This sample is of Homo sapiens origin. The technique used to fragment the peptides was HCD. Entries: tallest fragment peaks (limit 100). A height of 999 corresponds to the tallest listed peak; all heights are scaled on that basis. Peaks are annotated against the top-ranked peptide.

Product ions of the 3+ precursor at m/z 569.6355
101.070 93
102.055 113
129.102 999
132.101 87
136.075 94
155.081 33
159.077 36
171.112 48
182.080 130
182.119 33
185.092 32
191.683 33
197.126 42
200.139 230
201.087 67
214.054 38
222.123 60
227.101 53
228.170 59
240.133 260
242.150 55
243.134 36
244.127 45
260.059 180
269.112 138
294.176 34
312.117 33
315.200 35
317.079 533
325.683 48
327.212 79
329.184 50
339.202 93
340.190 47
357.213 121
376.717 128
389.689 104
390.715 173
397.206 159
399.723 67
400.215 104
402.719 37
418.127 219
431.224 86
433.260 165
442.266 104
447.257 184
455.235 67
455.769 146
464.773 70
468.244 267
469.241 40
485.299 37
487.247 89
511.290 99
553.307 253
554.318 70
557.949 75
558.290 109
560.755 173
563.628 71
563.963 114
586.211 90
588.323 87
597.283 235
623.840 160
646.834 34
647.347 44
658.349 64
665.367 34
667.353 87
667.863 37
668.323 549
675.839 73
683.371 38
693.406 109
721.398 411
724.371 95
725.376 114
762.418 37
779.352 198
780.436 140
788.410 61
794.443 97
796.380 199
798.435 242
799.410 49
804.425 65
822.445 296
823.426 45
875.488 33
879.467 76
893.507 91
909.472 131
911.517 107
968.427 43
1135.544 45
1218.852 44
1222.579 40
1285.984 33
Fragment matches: 101.070 is immonium Q | 102.055 is a1 | 136.075 is immonium Y | 182.080 is y1 | 240.133 is b2-H2O | 269.112 is y2 | 315.200 is int VKS | 339.202 is b3-H2O | 340.190 is b3-NH3 | 357.213 is b3 | 389.689 is y7-H2O++ | 390.715 is b7-H2O++ | 397.206 is y3 | 399.723 is b7++ | 400.215 is int AEAK | 447.257 is b8-H2O++ | 455.235 is y8++ | 468.244 is y4 | 485.299 is b4 | 511.290 is b9-H2O++ | 563.628 is precursor-H2O+++ | 563.963 is precursor-NH3+++ | 597.283 is y5 | 646.834 is b12-H2O++ | 647.347 is b12-NH3++ | 668.323 is y6 | 675.839 is y12++ | 725.376 is y13++ | 779.352 is y7-NH3 | 780.436 is b7-H2O | 796.380 is y7 | 798.435 is b7 | 893.507 is b8-H2O | 909.472 is y8 | 911.517 is b8 | 1135.544 is y10 | 1222.579 is y11
Best candidate: EKVKSPELQAEAKSY, very strong, 99%
Formula: C75H123N19O26
Precursor mass error: -2.3 ppm
Matched intensity: 41%
Measured neutral mass: 1705.885 Da
Order not shown by the fragments: E1-K2, P6-E7